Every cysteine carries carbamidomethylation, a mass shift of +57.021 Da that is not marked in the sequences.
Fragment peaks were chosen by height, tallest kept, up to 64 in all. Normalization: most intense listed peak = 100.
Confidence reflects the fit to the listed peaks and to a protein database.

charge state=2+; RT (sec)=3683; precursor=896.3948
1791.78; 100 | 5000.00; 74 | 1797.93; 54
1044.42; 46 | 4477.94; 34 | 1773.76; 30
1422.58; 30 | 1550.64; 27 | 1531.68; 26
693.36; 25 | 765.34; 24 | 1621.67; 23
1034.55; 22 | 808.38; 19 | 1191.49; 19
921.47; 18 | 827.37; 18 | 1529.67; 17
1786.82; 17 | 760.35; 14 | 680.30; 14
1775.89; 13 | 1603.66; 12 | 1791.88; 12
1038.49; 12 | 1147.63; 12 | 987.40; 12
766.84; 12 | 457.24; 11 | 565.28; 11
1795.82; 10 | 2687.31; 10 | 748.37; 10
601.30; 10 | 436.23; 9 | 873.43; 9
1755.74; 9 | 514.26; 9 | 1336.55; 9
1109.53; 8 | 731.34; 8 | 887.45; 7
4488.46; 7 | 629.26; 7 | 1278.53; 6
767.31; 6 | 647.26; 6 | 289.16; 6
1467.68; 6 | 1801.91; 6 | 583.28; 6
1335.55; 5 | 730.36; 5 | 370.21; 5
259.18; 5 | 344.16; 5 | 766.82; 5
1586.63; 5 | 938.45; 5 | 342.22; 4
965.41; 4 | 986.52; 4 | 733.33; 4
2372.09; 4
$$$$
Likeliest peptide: GLAQSGSFGCFDEFNR
Confidence: 0.99
Mods: only the fixed ones | Formula: C77H110N22O26S | Calculated mass: 1790.7682 Da | Matched intensity: 44% | Bond coverage: 13 of 15 | Neutral mass: 1790.775 Da | Order not shown by the fragments: G1-L2, N15-R16
Peak annotations: y2 (289.16) | a4 (342.22) | internal-AQSG (344.16) | b4 (370.21) | y3 (436.23) | b5 (457.24) | b6 (514.26) | y4 (565.28) | b7-H2O (583.28) | b7 (601.30) | y5 (680.30) | b8-H2O (730.36) | b8-NH3 (731.34) | b8 (748.37) | y13-H2O^2+ (766.82) | y13-NH3^2+ (767.31) | y6 (827.37) | b10 (965.41) | y7 (987.40) | y8 (1044.42) | y9 (1191.49) | y10 (1278.53) | y11 (1335.55) | y11 M+1 (1336.55) | y12 (1422.58) | y13 (1550.64) | y14-H2O (1603.66) | y14 (1621.67) | parent (1791.78)

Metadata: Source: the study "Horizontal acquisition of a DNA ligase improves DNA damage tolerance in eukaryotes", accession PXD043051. This sample is of Adineta vaga origin. Recorded for this sample: material: whole animal soluble protein extract. Enzymatic digestion was performed using trypsin. Run on timsTOF Pro.